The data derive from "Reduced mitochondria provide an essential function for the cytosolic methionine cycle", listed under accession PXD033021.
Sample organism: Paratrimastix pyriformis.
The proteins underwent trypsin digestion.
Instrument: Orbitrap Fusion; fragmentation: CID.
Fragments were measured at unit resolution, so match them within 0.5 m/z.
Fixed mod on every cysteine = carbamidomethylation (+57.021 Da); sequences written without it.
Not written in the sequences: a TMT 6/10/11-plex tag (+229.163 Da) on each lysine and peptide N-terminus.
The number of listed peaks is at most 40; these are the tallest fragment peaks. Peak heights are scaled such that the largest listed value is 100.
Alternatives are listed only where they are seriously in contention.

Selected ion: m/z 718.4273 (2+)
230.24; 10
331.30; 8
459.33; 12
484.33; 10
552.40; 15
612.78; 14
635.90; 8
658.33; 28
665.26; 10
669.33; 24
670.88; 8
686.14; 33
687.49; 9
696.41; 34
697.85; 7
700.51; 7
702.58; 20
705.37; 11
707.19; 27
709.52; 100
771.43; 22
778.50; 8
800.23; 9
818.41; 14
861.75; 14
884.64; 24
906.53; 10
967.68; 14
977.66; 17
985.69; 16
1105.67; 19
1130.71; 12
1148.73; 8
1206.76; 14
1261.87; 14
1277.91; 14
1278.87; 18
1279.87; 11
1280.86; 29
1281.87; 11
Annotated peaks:
* 552.40 = y4
* 778.50 = y6 +LL
* 906.53 = y7 +Q
* 977.66 = y8 +A
* 1105.67 = y9 +Q
* 331.30 = b1 +T
* 459.33 = b2 +Q
* 658.33 = b4 +AQ
* 771.43 = b5 +L
* 884.64 = b6 +L
* 985.69 = b7 +T
* 1148.73 = b8 +Y
* 1261.87 = b9 +L
* 967.68 = b7-H2O
* 1130.71 = b8-H2O
* 709.52 = parent-H2O^2
Interpretation: TQAQLLTYLR
Confidence: 99%
Elemental formula: C62[13C]4H111N16[15N]O18
Calculated monoisotopic mass: 1434.8398 Da
Intensity explained: 47%
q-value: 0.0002
From protein: Bardet-Biedl syndrome 7 protein (PAPYR_61, A0ABQ8UZR5)
Species: Paratrimastix pyriformis
Stretches of unproven order: none